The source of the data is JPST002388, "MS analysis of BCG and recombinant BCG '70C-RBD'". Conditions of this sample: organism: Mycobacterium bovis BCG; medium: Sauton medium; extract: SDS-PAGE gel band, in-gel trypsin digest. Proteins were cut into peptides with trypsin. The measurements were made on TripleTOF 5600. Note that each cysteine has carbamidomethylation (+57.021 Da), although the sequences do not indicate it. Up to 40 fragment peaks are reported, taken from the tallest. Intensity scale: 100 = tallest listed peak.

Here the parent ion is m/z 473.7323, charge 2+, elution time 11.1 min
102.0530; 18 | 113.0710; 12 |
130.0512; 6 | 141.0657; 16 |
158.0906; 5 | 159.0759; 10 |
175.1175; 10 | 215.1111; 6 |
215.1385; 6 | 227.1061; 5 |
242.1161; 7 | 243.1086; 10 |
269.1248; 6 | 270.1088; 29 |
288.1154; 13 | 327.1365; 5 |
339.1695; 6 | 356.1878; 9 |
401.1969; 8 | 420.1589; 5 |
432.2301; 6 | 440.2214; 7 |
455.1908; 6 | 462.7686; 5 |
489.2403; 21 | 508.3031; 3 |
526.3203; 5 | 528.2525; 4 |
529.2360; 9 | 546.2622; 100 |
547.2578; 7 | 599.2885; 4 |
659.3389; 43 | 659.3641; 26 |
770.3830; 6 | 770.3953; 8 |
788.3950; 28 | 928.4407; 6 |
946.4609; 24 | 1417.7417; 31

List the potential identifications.
GTELGGQER (0.99)

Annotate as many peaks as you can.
{"y1": 175.1175, "y4": 489.2403, "y5": 546.2622, "y6": 659.3389, "y7": 788.3950, "b2": 159.0759, "b3": 288.1154, "b4": 401.1969, "y1-NH3": 158.0906, "y5-H2O": 528.2525, "y5-NH3": 529.2360, "y7-H2O": 770.3830, "b2-H2O": 141.0657, "b3-H2O": 270.1088, "b5-H2O": 440.2214, "int(GGQ)": 243.1086, "int(LGGQ)": 356.1878, "E immonium": 102.0530}

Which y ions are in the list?
y1, y4, y5, y6 and y7.

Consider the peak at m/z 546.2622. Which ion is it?
You are looking at y5 at m/z 546.2622, which corresponds to the last 5 residues (GGQER), charge 1+.

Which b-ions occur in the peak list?
b2, b3 and b4.

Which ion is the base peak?
Ion y5 is the peak at m/z 546.2622: the last 5 residues (GGQER), charge 1+.